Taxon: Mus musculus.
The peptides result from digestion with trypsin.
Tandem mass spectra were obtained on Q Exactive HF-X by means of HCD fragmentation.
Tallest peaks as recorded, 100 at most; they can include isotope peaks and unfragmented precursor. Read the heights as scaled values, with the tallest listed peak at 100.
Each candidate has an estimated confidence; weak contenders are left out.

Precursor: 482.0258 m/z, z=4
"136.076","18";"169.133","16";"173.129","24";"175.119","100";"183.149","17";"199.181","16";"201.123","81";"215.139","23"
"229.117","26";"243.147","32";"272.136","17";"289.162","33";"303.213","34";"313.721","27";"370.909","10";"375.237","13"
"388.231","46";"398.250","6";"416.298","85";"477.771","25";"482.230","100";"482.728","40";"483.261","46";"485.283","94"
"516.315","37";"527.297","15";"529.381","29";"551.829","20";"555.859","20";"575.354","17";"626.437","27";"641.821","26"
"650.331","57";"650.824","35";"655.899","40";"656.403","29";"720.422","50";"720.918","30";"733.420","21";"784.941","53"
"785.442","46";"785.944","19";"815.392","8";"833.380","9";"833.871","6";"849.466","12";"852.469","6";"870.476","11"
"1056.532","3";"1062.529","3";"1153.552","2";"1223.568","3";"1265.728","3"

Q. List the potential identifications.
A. KDLEEAEGRLASPLLKR
Estimated confidence: very strong, 99%

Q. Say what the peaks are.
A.
175.119,y1
201.123,int DL-28
229.117,int DL
303.213,y2
313.721,y5^2
370.909,y10^3
398.250,int GRLA
416.298,y3
477.771,precursor-17^4
529.381,y4
555.859,y10^2
626.437,y5
641.821,b12-17^2
650.331,b12^2
655.899,y12^2
656.403,y12^2 13C
720.422,y13^2
720.918,y13^2 13C
784.941,y14^2
785.442,y14^2 13C
785.944,y14^2 13C2

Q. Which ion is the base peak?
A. Peak m/z 175.119 -> y1: the last residue (R), charge 1+.

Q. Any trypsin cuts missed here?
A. Total missed: 3 (after K1, R9 and K16).

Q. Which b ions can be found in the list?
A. b12.